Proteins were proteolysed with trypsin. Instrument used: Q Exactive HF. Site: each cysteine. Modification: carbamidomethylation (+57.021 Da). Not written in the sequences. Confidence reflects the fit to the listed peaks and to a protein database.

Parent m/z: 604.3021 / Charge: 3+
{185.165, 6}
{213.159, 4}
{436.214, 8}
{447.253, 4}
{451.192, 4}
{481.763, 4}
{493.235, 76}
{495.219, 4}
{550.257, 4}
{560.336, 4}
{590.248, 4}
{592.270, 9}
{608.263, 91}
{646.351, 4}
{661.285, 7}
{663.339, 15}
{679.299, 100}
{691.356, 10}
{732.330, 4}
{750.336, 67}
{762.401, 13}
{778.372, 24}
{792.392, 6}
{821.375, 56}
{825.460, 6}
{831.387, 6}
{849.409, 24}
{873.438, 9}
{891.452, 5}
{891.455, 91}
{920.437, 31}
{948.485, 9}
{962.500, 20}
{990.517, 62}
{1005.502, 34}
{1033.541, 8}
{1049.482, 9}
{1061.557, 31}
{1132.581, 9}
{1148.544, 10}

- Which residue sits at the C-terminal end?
  Arginine (R)

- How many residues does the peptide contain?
  Its length is 18 residues.

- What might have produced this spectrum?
  LVSPHEVEVAAADGSSSR, probability 0.99

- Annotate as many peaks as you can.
  679.299 [y7]; 891.455 [b8]; 608.263 [y6]; 493.235 [y5]; 750.336 [y8]; 990.517 [b9]; 821.375 [y9]; 1061.557 [b10]; 920.437 [y10]; 849.409 [y17(2+)]; 663.339 [b6]; 762.401 [b7]; 1148.544 [y12]; 1132.581 [b11]; 592.270 [PHEVE internal]; 1049.482 [y11]; 873.438 [b8-H2O]; 436.214 [y4]; 661.285 [y7-H2O]; 185.165 [a2]; 590.248 [y6-H2O]; 732.330 [y8-H2O]; 213.159 [b2]; 495.219 [HEVE internal]; 451.192 [SPHE internal]

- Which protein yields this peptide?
  Dihydrolipoyl dehydrogenase (CHLRE_18g749847v5, A8J1T4), residues 151 to 168.